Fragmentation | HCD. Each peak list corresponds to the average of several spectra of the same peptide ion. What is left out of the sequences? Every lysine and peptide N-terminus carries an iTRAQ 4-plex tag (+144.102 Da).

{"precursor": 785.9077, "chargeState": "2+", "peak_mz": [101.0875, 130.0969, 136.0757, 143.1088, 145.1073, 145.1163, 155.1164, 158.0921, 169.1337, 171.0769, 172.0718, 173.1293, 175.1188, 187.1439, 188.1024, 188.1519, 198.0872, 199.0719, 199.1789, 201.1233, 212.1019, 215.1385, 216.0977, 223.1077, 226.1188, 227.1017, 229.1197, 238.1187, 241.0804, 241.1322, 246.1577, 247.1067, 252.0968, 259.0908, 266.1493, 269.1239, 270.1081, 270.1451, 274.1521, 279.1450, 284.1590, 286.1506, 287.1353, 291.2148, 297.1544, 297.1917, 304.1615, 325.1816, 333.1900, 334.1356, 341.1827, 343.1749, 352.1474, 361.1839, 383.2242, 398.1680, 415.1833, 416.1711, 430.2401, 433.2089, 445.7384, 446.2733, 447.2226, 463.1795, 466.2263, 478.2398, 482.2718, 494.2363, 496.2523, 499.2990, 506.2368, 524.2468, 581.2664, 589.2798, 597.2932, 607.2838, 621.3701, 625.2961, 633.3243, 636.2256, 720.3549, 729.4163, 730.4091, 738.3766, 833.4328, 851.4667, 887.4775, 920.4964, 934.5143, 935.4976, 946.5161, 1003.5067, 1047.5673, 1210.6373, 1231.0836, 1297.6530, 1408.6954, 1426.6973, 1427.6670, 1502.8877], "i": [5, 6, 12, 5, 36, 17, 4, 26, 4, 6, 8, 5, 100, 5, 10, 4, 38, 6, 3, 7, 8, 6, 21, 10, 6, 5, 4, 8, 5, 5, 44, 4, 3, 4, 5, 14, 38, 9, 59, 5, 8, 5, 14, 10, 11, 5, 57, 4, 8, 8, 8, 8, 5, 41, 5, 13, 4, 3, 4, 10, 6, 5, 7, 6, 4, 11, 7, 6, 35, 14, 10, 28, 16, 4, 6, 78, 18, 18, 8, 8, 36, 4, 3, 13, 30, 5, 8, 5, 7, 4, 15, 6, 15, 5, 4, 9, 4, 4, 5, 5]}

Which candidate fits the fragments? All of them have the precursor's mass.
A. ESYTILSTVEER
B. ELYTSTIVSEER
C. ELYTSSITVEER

Candidate A: ESYTILSTVEER. b and y ions with a match: 16 for A, 8 for B and 9 for C.

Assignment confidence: 99%
Fragment matches:
mz,ion
175.1188,y1 +R
304.1615,y2 +E
433.2089,y3 +E
633.3243,y5 +TV
720.3549,y6 +S
833.4328,y7 +L
946.5161,y8 +I
1047.5673,y9 +T
1210.6373,y10 +Y
1297.6530,y11 +S
274.1521,b1 +E
361.1839,b2 +S
524.2468,b3 +Y
625.2961,b4 +T
738.3766,b5 +I
851.4667,b6 +L
158.0921,y1-NH3
286.1506,y2-H2O
287.1353,y2-NH3
415.1833,y3-H2O
416.1711,y3-NH3
597.2932,y10-NH3²⁺
343.1749,b2-H2O
506.2368,b3-H2O
607.2838,b4-H2O
920.4964,b7-H2O
246.1577,a1
333.1900,a2
496.2523,a3
173.1293,internal LS-CO
187.1439,internal TI-CO
201.1233,internal LS
215.1385,internal TI
229.1197,internal VE
241.0804,internal EE-H2O
259.0908,internal EE
334.1356,internal SYT-H2O
352.1474,internal SYT
136.0757,immonium Y
145.1073,cleaved tag